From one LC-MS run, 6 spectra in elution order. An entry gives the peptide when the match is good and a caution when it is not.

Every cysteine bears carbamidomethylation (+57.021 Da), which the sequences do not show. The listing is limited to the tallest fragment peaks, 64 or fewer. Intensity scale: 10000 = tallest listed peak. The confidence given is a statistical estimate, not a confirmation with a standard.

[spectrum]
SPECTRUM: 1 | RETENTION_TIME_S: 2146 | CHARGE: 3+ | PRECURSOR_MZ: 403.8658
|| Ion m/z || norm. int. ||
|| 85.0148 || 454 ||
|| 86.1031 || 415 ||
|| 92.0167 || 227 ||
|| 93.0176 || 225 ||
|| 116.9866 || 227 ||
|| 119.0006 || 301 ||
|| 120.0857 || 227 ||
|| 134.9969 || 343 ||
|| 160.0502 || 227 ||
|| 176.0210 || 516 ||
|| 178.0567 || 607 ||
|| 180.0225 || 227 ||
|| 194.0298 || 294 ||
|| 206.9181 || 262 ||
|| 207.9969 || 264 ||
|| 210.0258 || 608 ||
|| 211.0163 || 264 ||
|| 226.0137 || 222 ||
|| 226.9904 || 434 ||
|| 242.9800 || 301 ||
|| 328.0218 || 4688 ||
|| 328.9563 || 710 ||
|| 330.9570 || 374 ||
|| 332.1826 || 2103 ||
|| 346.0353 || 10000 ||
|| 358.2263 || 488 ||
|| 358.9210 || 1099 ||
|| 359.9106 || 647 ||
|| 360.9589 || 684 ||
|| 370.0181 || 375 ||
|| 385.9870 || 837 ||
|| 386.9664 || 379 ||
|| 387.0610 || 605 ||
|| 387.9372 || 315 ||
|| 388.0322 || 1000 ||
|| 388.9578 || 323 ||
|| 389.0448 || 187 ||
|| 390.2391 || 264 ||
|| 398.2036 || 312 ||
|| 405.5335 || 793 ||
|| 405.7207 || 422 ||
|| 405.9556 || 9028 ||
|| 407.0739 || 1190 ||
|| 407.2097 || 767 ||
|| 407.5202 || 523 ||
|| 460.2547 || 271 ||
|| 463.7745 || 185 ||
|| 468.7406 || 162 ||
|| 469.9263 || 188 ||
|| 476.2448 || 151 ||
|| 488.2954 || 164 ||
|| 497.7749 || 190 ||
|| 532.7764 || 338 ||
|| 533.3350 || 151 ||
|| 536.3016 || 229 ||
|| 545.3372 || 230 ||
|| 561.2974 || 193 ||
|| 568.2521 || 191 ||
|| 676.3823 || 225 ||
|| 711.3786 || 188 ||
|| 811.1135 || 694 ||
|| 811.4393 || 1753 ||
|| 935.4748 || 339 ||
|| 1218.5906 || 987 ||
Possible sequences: unassigned

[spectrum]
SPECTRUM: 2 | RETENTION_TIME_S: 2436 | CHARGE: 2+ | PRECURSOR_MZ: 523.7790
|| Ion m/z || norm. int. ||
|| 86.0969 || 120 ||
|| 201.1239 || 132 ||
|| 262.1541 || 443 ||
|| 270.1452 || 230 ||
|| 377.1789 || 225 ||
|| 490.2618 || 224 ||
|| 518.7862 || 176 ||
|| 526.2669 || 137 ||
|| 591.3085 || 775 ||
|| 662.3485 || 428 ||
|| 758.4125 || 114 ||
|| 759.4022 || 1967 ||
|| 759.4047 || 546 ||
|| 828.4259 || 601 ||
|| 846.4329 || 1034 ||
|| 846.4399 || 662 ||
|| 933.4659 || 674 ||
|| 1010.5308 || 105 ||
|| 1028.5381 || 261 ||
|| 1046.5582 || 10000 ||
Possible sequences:
  ISLENLDSR [95%]
Fragment annotation:
- 846.4329: y7
- 933.4659: y8
- 828.4259: y7-H2O
- 262.1541: y2
- 377.1789: y3
- 490.2618: y4
- 201.1239: b2
- 86.0969: Imm-L/I

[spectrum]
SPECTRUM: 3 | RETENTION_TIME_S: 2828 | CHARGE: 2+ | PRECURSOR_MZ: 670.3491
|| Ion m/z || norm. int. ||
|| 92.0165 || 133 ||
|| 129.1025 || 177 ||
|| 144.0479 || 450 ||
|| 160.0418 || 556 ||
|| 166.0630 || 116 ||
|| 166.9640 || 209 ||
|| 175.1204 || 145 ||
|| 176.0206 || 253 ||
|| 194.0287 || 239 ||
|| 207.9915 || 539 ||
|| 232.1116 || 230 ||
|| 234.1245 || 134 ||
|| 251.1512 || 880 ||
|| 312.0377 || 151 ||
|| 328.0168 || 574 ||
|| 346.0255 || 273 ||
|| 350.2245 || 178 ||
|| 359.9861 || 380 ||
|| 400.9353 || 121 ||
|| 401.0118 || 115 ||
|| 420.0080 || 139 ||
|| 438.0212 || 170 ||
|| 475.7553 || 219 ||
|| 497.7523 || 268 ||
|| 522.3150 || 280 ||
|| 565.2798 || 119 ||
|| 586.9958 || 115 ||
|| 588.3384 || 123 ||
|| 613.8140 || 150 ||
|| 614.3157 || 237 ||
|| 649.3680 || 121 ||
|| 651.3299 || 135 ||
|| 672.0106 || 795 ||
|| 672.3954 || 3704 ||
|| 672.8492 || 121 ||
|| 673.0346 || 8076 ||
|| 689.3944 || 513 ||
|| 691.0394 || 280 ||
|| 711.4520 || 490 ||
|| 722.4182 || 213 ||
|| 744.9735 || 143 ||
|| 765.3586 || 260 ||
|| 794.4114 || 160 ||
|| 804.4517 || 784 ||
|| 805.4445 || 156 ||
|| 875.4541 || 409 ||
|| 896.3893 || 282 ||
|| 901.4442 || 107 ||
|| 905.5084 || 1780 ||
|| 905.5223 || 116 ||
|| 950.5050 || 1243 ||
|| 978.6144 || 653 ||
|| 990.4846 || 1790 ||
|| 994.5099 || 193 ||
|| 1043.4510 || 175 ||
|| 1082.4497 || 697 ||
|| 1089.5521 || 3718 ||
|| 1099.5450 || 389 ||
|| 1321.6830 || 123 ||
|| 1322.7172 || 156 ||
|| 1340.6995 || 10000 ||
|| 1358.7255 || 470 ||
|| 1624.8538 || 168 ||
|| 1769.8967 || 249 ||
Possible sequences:
  LHVDADTATLQR [85%]
  LHVDADATTLQR [5%]
The evidence is split between these peptides.
Fragment annotation, assuming the first:
- 1089.5521: y10
- 990.4846: y9
- 251.1512: b2
- 689.3944: y6
- 875.4541: y8
- 350.2245: b3
- 613.8140: y11++
- 175.1204: y1
- 588.3384: y5

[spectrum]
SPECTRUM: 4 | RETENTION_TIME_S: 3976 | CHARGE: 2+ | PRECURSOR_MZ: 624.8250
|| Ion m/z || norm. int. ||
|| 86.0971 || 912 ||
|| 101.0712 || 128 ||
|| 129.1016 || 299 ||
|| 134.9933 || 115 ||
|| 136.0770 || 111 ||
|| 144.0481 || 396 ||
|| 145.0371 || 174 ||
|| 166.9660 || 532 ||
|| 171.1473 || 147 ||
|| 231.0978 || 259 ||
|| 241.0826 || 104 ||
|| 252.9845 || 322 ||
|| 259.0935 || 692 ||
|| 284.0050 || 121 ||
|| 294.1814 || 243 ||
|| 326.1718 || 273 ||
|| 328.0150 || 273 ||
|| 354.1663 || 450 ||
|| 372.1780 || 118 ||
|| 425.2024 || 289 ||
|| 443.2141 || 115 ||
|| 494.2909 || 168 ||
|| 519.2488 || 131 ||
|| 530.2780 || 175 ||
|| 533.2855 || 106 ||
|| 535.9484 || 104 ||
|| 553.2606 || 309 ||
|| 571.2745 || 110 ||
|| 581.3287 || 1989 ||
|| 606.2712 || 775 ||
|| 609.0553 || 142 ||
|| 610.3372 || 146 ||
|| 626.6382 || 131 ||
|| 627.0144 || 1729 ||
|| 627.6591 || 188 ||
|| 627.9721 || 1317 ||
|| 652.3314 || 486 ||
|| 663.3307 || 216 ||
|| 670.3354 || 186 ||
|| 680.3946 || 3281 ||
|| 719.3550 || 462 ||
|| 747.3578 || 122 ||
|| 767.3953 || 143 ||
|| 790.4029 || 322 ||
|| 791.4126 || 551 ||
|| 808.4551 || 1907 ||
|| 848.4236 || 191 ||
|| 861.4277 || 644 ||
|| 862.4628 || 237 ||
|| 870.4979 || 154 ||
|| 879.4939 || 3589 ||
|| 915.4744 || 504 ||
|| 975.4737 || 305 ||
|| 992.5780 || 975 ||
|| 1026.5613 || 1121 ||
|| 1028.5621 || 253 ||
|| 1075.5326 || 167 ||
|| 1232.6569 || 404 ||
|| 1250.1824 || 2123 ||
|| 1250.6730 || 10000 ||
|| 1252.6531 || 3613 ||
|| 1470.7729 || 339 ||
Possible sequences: no peptide assigned

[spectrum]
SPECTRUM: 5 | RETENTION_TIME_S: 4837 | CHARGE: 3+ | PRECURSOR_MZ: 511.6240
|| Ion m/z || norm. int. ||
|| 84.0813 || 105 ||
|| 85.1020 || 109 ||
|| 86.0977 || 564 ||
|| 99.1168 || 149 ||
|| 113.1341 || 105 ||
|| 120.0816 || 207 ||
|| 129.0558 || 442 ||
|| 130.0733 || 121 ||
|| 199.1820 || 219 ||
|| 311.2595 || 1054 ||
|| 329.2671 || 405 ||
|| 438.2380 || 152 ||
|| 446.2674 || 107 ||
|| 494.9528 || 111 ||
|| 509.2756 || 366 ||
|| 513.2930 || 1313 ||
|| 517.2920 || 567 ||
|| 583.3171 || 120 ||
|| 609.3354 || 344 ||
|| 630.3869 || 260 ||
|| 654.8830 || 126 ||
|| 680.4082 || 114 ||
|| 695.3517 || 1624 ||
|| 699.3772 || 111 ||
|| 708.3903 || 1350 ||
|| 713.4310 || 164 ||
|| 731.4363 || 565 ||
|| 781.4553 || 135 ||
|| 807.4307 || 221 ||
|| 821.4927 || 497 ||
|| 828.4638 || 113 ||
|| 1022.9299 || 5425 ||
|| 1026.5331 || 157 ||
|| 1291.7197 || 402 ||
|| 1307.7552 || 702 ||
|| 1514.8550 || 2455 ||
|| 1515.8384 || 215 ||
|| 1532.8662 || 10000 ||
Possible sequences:
  QLLDRVIWAYGAK [90%]
Fragment annotation:
- 1532.8662: prec
- 695.3517: y6
- 708.3903: b6-NH3
- 86.0977: Imm-L/I
- 821.4927: b7-NH3
- 1291.7197: y11
- 509.2756: y5
- 609.3354: b5-NH3
- 438.2380: y4
- 84.0813: Imm-K-NH3

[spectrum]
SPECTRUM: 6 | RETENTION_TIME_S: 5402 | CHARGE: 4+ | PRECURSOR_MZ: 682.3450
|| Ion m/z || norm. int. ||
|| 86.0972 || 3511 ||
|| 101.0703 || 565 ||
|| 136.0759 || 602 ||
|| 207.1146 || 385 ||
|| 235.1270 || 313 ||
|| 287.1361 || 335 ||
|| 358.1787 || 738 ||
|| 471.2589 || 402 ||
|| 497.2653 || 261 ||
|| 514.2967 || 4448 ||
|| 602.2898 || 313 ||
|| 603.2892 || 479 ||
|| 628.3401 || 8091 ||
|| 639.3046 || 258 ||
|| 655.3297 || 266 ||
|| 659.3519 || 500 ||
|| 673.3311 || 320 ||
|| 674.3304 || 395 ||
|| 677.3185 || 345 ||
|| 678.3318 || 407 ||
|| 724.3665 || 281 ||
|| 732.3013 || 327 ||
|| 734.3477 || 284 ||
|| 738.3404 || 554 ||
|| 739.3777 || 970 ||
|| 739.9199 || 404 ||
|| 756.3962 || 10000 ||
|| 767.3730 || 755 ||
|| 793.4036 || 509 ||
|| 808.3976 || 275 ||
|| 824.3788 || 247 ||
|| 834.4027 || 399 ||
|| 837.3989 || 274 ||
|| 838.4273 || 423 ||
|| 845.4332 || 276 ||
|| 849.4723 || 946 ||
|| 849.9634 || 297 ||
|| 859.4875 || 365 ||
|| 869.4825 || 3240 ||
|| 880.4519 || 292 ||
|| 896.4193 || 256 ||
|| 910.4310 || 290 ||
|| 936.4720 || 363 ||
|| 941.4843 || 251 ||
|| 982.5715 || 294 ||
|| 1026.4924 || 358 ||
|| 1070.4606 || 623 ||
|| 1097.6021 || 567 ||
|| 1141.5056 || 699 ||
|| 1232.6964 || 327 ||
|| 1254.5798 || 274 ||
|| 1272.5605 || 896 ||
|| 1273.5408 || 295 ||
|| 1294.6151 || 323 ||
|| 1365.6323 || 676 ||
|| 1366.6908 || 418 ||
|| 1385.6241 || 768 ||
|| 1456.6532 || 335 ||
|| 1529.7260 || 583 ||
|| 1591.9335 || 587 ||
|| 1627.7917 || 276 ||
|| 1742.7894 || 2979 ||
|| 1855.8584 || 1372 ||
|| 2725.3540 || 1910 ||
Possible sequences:
  ASQAVM[Oxidation]ACGEKFAYVDILQNPEIR [90%]
Fragment annotation:
- 756.3962: y6
- 628.3401: y5
- 514.2967: y4
- 86.0972: Imm-L/I
- 869.4825: y7
- 739.3777: y6-NH3
- 358.1787: b4
- 136.0759: Imm-Y
- 1097.6021: y9
- 101.0703: Imm-Q
- 287.1361: b3
- 982.5715: y8
- 497.2653: y4-NH3

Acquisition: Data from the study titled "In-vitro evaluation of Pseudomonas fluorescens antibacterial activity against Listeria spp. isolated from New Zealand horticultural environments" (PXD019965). The material is from Pseudomonas fluorescens. Conditions of this sample: material: cells; medium: BHI broth; time: 24 h growth; extract: whole-cell lysate, tryptic digest. The digesting enzyme was trypsin. The peptides were measured on TripleTOF 6600.